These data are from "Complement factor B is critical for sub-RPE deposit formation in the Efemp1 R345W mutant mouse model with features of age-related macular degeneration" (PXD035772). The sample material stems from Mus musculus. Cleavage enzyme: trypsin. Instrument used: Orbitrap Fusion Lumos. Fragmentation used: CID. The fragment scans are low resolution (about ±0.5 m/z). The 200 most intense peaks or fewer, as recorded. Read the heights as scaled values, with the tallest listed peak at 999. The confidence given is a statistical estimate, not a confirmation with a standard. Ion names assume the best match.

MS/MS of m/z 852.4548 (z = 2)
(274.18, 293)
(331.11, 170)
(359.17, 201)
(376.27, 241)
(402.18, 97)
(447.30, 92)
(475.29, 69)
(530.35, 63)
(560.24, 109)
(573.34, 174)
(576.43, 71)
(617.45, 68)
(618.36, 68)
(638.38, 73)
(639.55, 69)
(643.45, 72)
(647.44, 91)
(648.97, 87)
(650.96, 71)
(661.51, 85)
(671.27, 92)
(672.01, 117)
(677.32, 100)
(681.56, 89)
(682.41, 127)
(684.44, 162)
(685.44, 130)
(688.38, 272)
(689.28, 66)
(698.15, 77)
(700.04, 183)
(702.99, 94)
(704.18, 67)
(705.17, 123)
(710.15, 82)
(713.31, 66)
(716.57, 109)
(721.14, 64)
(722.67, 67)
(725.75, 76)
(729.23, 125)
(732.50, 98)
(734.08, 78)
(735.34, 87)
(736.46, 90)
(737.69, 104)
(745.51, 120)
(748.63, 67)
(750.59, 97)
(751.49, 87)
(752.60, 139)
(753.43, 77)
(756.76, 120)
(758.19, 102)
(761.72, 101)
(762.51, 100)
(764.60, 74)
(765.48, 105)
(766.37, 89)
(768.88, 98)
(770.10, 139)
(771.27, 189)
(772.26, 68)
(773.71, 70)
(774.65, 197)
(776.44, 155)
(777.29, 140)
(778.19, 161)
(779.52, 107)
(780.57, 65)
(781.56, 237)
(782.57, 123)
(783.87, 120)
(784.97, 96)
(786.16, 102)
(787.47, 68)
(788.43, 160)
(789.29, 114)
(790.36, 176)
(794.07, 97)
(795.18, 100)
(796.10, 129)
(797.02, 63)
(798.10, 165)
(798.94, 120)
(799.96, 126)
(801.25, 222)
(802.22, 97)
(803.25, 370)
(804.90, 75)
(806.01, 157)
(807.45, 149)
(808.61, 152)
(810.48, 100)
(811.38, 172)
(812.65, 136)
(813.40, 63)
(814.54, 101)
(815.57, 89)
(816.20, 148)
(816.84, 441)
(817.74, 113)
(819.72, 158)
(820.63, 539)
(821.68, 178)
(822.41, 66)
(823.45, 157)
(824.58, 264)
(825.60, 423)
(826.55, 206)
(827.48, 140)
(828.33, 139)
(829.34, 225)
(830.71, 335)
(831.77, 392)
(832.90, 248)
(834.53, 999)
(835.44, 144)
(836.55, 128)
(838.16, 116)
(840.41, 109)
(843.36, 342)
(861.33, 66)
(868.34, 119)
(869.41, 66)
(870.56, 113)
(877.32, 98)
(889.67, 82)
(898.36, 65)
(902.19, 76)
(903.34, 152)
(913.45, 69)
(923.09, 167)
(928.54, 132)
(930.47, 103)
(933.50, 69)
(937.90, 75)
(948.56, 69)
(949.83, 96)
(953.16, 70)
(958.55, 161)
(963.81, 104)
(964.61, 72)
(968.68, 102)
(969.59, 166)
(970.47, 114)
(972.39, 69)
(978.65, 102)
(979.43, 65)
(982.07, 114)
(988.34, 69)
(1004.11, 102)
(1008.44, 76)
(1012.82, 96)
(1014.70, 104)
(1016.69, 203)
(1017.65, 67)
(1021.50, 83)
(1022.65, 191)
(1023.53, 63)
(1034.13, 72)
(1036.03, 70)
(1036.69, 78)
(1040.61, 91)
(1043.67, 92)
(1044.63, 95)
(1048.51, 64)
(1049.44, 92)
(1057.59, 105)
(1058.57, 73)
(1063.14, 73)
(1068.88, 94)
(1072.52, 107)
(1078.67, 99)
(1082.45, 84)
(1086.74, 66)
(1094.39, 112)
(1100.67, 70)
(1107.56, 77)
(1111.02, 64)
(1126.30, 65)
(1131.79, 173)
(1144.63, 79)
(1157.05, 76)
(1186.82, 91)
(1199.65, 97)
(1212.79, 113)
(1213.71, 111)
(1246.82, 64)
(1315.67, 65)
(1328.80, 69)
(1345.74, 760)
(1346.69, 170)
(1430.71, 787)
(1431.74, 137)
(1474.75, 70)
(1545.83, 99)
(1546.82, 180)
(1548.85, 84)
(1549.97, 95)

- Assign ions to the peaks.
  * 274.18 = y2 +VR
* 647.44 = y5 +EED
* 776.44 = y6 +E
* 1345.74 = y11
* 359.17 = b1 +(tmt)-E
* 682.41 = b4 +PLI
* 781.56 = b5 +V
* 928.54 = b6 +F
* 1057.59 = b7 +E
* 1315.67 = b9 +EE
* 1430.71 = b10 +D
* 843.36 = prec-18^2
* 782.57 = b5+i
* 1058.57 = b7+i
* 1346.69 = y11+i
* 1431.74 = b10+i

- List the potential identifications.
  (tmt)-EPLIVFEEEDVR
Confidence: 99%

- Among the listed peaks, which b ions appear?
  b1, b4, b5, b6, b7, b9 and b10.

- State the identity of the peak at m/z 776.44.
  The signal at m/z 776.44 corresponds to y6, namely the last 6 residues (EEEDVR), charge 1+.